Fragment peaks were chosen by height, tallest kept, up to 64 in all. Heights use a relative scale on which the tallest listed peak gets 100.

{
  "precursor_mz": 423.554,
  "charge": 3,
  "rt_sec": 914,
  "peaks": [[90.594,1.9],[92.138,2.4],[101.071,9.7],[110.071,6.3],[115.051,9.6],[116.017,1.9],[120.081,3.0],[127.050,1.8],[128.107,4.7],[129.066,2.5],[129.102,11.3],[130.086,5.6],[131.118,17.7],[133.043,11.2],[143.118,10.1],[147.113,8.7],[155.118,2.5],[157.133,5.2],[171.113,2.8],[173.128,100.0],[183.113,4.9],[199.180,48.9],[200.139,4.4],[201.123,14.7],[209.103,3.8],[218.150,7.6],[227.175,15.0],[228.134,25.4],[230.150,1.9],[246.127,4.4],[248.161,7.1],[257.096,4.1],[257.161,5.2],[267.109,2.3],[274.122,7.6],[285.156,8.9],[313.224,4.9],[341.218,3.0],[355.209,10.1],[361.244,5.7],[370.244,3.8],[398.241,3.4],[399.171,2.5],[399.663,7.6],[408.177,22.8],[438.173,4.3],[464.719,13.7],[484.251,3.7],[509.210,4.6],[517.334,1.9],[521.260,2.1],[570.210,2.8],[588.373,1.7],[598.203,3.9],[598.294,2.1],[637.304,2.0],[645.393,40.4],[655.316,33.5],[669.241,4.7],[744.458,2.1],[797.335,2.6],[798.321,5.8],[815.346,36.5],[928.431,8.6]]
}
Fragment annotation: 147.113 = y1 +K; 218.150 = y2 +A; 355.209 = y3 +H; 484.251 = y4 +E; 598.294 = y5 +N; 655.316 = y6 +G; 815.346 = y7 +C[+57.0215]; 408.177 = y7++; 928.431 = y8 +L; 464.719 = y8++; 521.260 = y9++ +I; 115.051 = b2 +GG; 228.134 = b3 +L; 341.218 = b4 +I; 129.102 = y1-H2O; 130.086 = y1-NH3; 201.123 = y2-NH3; 637.304 = y6-H2O; 797.335 = y7-H2O; 798.321 = y7-NH3; 399.171 = y7-H2O++; 399.663 = y7-NH3++; 200.139 = a3; 313.224 = a4; 438.173 = internal GNEH; 110.071 = imm H; 133.043 = imm C(cam)
Suggested sequence: GGLILC[+57.0215]GNEHAK
Est. probability: 0.99
Not ruled out: nothing close
Modifications: carbamidomethylation on C6 | Chemical formula: C53H89N17O17S | Calculated mass: 1267.6343 Da | Share of listed intensity explained: 43% | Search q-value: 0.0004 | From protein: Serine hydroxymethyltransferase (glyA, A3DEB1) | Protein positions: 236-247 | Taxon: Acetivibrio thermocellus

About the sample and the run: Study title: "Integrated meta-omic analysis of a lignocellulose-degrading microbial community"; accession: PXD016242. Recorded for this sample: organism: SEM1b microbial consortium (Ruminiclostridium thermocellum, Coprothermobacter proteolyticus, Methanothermobacter thermautotrophicus and others); material: cells from culture; medium: spruce cellulose medium; time: 38 h. Protein cleavage by trypsin. Fragmentation was carried out by HCD, with Q Exactive as the instrument.